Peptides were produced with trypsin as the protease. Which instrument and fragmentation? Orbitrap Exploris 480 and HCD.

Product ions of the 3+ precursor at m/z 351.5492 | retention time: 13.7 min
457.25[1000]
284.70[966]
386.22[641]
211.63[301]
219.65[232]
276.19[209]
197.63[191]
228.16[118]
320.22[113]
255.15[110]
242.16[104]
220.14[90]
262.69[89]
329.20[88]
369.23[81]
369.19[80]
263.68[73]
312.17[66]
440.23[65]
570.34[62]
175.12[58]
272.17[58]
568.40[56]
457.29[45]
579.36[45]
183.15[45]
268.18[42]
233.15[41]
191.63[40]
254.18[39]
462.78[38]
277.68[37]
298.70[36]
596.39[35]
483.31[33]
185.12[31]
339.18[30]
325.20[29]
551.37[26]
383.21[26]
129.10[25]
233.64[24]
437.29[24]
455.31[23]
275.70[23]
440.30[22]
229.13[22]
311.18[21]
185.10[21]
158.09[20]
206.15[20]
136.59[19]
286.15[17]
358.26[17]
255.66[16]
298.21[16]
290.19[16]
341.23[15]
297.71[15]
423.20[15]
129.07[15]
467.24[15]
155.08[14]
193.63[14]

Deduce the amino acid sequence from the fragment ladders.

The precursor sits at m/z 351.5492 with charge 3+, so the neutral mass is 1051.626 Da.

y series, reading in from the C-terminus, initial value water plus a proton (19.018):
y1 175.12: +156.10 = R
y2 272.17: +97.05 = P
y3 329.20: +57.03 = G
y4 386.22: +57.02 = G
y5 457.25: +71.03 = A
y6 570.34: +113.09 = L/I
Gap from the last y ion to MH+: 482.29 = a gap, left open

b series from the N-terminal end, starting value H+ (1.007):
b 483.31: +482.30 = a gap, left open
b 596.39: +113.08 = L/I

What the steps support is <482.30>LAGGPR; they leave the rest open. L is written for L/I.

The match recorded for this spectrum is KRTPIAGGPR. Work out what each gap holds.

- KRTP: calculated 482.297, observed 482.30
Its calculated mass is 1051.625 Da, and the precursor gives 1051.626.

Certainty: 0.99
Peaks accounted for: y1 +R (175.12), y2 +P (272.17), y2 2+ (136.59), y3 +G (329.20), y4 +G (386.22), y5 +A (457.25), y5 2+ (229.13), y6 +I (570.34), y9 2+ +RTP (462.78), b3 2+ +KRT (193.63), b4 +P (483.31), b4 2+ (242.16), b5 +I (596.39), b5 2+ (298.70), y1-NH3 (158.09), y2-NH3 (255.15), y3-H2O (311.18), y3-NH3 (312.17), y4-NH3 (369.19), y5-NH3 (440.23), b2-NH3 (268.18), b3-NH3 (369.23), b3-NH3 2+ (185.12), b4-H2O 2+ (233.15), b4-NH3 2+ (233.64), b5-NH3 (579.36), b5-NH3 2+ (290.19), a3 (358.26), a4 (455.31), a5 (568.40), internal-AG (129.07), internal-GP (155.08)